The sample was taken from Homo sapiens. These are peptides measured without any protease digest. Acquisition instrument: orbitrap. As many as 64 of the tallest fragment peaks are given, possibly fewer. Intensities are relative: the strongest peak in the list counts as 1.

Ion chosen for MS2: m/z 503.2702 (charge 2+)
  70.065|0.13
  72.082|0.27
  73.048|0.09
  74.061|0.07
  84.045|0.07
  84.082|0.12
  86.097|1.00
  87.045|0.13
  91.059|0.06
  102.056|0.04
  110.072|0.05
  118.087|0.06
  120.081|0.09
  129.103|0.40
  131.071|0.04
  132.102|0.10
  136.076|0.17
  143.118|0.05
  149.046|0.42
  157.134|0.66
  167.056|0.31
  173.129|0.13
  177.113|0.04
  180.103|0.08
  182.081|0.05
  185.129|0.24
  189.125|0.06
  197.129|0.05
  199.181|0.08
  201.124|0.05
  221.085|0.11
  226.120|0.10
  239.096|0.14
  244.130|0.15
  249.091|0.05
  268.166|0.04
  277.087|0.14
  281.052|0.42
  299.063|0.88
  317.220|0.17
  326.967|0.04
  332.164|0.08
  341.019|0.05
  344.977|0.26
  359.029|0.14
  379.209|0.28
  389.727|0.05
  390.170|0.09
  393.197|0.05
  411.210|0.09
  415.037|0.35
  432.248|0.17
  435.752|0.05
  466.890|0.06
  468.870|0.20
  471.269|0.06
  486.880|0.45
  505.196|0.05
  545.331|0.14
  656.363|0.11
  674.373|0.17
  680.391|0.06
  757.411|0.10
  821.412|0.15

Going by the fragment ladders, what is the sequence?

The precursor at m/z 503.2702, charge 2+, has a neutral mass of 1004.526 Da.

y series from the C-terminal end, starting value H2O + H+ (19.018):
y1 132.102: +113.084 = L/I
y2 189.125: +57.023 = G
y3 317.220: +128.095 = K
y4 432.248: +115.028 = D
y5 545.331: +113.083 = L/I
y6 674.373: +129.042 = E
y7 821.412: +147.039 = M(+15.99)
Step from the final y ion to the whole peptide (MH+): 184.12 = a gap that may be A + L/I (this step gives no order)

With a proton (1.007) as the starting point, the b ladder from the N-terminus reads:
b2 185.129: +184.122 = a gap that may be A + L/I (this step gives no order)
b3 332.164: +147.035 = M(+15.99)

These singly charged ions give only part of the sequence: [184.122]M[+15.9949]ELDKGL. Each L may be isoleucine.

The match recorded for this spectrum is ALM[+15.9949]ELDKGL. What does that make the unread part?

AL weighs 184.121, for the gap of 184.122.
The peptide's calculated mass is 1004.521 Da.

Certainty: very high
Assignments: E-H2O immonium = 84.045 | K-NH3 immonium = 84.082 | L/I immonium = 86.097 | E immonium = 102.056 | y1 = 132.102 | a2 = 157.134 | b2 = 185.129 | y2 = 189.125 | b3-CH4SO = 268.166 | y3 = 317.220 | b3 = 332.164 | y7-CH4SO^2 = 379.209 | internal LM[+15.9949]E = 390.170 | y7^2 = 411.210 | y4 = 432.248 | precursor-CH4SO^2 = 471.269 | internal M[+15.9949]ELD = 505.196 | y5 = 545.331 | y6-H2O = 656.363 | y6 = 674.373 | y7-CH4SO = 757.411 | y7 = 821.412